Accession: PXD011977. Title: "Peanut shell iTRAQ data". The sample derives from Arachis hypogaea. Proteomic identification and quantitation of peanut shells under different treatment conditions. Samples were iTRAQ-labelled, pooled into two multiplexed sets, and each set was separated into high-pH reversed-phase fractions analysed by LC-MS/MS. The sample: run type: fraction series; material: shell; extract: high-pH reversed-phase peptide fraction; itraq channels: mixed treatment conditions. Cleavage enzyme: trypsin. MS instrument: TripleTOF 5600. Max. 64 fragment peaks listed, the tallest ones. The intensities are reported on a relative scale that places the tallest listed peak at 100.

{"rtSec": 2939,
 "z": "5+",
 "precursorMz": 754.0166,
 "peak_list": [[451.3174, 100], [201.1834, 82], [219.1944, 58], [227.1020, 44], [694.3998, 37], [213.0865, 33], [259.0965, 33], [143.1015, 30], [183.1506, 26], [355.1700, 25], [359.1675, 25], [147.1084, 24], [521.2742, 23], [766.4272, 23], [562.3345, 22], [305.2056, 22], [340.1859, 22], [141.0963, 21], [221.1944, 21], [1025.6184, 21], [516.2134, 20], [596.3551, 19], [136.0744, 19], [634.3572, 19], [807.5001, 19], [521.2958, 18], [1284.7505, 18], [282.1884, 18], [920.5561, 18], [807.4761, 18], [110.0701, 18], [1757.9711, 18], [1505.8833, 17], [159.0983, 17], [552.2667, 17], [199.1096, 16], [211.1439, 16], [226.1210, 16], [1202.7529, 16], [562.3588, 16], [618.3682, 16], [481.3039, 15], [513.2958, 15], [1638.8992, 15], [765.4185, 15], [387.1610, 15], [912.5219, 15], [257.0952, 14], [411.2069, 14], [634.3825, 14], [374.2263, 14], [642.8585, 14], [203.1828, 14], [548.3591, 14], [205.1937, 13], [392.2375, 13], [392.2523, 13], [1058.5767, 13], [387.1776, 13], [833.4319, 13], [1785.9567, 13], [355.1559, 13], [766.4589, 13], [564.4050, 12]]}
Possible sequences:
#1 [iTRAQ8plex]-SEIMSK[iTRAQ8plex]PEQFVEPDPELPLALLDQK[iTRAQ8plex]: 90%
Modifications: an iTRAQ 8-plex tag on the N-terminus, an iTRAQ 8-plex tag on K6 and an iTRAQ 8-plex tag on K25; Molecular formula: C149[13C]21H277N38[15N]3O51S; Monoisotopic mass: 3765.0678 Da; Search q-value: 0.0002; Protein: 5'-nucleotidase domain-containing protein (Ahy_A01g000554, A0A445EKR7); Order not fixed by the main ion series: S5-K6, P7-Q9, V11-A20, D23-Q24
Marked peaks:
340.1859 → PEL internal
392.2375 → b1
451.3174 → y1
521.2958 → b2
552.2667 → PDPEL internal
562.3588 → y2-NH3
634.3572 → b6-NH3++
634.3825 → b3
694.3998 → y3
765.4185 → b4
807.4761 → y4
920.5561 → y5
1284.7505 → b6
1638.8992 → b9
1757.9711 → a10
1785.9567 → b10